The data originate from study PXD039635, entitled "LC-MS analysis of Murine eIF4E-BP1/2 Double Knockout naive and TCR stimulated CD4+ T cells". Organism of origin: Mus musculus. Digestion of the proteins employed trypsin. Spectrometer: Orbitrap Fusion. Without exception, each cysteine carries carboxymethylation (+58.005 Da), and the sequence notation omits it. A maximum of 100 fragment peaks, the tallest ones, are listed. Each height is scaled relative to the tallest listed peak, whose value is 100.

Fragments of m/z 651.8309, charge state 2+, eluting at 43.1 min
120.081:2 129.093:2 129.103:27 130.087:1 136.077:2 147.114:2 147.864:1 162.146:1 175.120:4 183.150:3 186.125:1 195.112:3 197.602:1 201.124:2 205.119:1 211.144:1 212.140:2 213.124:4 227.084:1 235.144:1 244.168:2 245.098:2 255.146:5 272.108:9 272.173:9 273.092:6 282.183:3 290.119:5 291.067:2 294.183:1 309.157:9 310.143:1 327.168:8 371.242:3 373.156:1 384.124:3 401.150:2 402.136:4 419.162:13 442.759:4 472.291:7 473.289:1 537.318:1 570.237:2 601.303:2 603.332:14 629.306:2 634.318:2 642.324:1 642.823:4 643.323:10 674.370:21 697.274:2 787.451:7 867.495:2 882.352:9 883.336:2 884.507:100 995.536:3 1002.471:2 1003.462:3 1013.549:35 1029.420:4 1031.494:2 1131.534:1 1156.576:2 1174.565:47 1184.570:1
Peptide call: KCEPIAMTVPR
Confidence in the match: very strong
Modified residues: only the fixed ones
Molecular formula: C55H95N15O17S2
Calculated mass: 1301.6472 Da
Matched intensity: 73%
Cleavages seen: 10 of 10
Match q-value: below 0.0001
Protein's organism: Mus musculus
Precursor neutral mass: 1301.647 Da
Assignments: 884.507 y8, 1174.565 y10, 1013.549 y9, 674.370 y6, 603.332 y5, 419.162 b3, 643.323 precursor-NH3++, 272.108 b2-H2O, 272.173 y2, 472.291 y4, 787.451 y7, 273.092 b2-NH3, 290.119 b2, 255.146 y2-NH3, 442.759 y8++, 175.120 y1, 402.136 b3-NH3, 642.823 precursor-H2O++, 282.183 int. PIA, 183.150 int. PI-CO, 995.536 y9-H2O, 371.242 y3, 1031.494 b9, 291.067 int. CE, 401.150 b3-H2O, 201.124 int. TV, 211.144 int. PI